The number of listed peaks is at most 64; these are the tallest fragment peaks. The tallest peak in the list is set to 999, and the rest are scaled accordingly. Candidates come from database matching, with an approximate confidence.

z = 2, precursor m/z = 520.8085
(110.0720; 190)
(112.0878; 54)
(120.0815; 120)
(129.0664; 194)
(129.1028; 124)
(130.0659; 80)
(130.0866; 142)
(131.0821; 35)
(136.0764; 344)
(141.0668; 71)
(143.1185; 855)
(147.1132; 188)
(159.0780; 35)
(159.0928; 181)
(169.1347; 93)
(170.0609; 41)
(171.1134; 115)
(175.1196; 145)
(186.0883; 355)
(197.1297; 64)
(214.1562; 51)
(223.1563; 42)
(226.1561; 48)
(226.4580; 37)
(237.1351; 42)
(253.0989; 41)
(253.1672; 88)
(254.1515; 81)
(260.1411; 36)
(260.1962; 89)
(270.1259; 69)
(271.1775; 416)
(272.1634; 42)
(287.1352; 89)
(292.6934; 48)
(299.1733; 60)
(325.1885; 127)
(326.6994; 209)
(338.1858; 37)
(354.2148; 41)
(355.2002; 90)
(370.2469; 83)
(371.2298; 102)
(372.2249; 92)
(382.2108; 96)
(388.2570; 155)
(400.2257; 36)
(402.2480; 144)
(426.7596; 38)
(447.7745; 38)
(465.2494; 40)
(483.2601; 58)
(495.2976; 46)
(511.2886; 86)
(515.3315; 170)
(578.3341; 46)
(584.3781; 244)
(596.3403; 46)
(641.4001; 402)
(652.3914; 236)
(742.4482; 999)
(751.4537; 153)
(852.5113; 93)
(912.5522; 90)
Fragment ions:
- 742.4482: y7
- 271.1775: a4
- 641.4001: y6
- 186.0883: b3
- 584.3781: y5
- 129.0664: b2
- 147.1132: y1
- 388.2570: y3
- 130.0866: y1-NH3
- 325.1885: PVQ internal
- 129.1028: y1-H2O
- 371.2298: y3-NH3
- 382.2108: b5-H2O
- 912.5522: y9
- 355.2002: TGPV internal
- 260.1962: y2
- 370.2469: y3-H2O
- 254.1515: GPV internal
- 299.1733: b4
- 292.6934: y5 2+
- 272.1634: GIT internal
- 447.7745: y9-H2O 2+
Top hit: GAGITGPVQLK
Probability correct: 99%
Not ruled out: none in contention
Theoretical neutral mass: 1039.6026 Da | Share of listed intensity explained: 48% | Bond coverage: 8 of 10

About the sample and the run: Protein digestion was performed with trypsin. Tandem mass spectra were obtained by HCD.